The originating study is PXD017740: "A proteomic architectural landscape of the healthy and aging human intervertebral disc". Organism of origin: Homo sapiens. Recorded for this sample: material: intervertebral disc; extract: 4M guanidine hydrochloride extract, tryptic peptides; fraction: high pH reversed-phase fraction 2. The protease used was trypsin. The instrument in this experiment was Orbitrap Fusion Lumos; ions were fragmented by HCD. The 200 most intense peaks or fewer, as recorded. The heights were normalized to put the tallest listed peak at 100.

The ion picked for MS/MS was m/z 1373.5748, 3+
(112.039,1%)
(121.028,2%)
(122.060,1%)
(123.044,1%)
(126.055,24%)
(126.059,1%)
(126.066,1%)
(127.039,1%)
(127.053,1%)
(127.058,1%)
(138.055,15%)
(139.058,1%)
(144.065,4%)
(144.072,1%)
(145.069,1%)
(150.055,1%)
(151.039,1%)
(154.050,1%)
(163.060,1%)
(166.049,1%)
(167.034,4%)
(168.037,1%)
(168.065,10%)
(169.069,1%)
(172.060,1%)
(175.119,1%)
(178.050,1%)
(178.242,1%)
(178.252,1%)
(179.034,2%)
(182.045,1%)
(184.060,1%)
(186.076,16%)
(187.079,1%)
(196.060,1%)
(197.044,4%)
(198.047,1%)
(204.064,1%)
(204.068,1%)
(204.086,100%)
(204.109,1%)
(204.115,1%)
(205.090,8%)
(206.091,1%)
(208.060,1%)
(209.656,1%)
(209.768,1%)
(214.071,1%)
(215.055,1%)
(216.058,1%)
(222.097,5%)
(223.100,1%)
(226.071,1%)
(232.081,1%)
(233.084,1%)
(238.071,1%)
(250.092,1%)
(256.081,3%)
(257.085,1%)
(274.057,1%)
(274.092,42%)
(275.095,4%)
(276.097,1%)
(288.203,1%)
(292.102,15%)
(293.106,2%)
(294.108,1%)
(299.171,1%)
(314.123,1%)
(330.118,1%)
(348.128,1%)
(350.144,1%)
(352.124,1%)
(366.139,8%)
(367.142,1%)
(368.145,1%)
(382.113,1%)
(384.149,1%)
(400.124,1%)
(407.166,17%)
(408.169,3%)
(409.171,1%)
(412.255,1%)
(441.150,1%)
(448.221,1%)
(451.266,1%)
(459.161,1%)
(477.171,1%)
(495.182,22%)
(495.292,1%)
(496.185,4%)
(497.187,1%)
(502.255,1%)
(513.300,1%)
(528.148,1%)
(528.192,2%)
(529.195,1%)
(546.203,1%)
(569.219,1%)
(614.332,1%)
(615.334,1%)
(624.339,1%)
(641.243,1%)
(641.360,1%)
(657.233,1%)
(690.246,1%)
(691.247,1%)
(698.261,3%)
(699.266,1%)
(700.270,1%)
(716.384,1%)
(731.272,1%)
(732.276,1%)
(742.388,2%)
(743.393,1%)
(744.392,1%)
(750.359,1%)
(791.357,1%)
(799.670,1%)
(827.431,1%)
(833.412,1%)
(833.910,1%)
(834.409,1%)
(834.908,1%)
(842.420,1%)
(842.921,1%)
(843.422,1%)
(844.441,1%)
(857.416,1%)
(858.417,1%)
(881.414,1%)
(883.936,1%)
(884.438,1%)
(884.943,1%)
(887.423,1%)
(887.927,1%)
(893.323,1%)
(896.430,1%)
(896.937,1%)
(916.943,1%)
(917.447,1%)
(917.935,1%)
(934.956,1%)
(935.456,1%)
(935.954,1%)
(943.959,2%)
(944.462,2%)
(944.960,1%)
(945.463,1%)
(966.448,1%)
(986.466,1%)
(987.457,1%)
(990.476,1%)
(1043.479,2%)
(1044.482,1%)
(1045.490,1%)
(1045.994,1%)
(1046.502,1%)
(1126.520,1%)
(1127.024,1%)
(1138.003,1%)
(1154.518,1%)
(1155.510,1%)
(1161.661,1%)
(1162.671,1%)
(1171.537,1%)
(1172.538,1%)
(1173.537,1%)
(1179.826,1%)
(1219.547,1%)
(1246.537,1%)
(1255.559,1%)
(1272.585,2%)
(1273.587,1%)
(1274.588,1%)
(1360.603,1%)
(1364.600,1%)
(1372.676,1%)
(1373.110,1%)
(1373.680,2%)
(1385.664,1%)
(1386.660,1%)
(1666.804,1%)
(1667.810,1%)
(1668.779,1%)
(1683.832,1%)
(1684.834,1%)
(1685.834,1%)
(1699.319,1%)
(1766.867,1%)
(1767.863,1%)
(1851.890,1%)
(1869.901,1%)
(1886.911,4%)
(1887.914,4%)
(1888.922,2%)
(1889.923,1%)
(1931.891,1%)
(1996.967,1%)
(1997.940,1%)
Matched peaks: 742.388 y5, 1043.479 y8, 1272.585 y10, 138.055 HexNAc fragment, 144.065 HexNAc fragment, 168.065 HexNAc-2H2O, 186.076 HexNAc-H2O, 204.086 HexNAc, 274.092 NeuAc-H2O, 292.102 NeuAc, 366.139 HexHexNAc, 528.192 Hex2HexNAc, 842.420 Y0++, 943.959 Y1++, 1683.832 Y0, 1886.911 Y1, 299.171 internal ANL, 139.058 HexNAc fragment iso1, 145.069 HexNAc fragment iso1, 169.069 HexNAc-2H2O iso1, 187.079 HexNAc-H2O iso1, 205.090 HexNAc iso1, 206.091 HexNAc iso2, 275.095 NeuAc-H2O iso1, 276.097 NeuAc-H2O iso2, 293.106 NeuAc iso1, 294.108 NeuAc iso2, 367.142 HexHexNAc iso1, 368.145 HexHexNAc iso2, 529.195 Hex2HexNAc iso1, 743.393 y5 iso1, 744.392 y5 iso2, 842.921 Y0++ iso1, 843.422 Y0++ iso2, 944.462 Y1++ iso1, 944.960 Y1++ iso2, 945.463 Y1++ iso3, 1044.482 y8 iso1, 1045.490 y8 iso2, 1046.502 y8 iso3, 1273.587 y10 iso1, 1274.588 y10 iso2, 1684.834 Y0 iso1, 1685.834 Y0 iso2, 1887.914 Y1 iso1, 1888.922 Y1 iso2, 1889.923 Y1 iso3
Peptide candidates: {"LANLTQGEDQYYLR, glycosylated (about 2434 Da of glycan, composition uncertain), taking the precursor as the M+1 isotope peak": "90%"}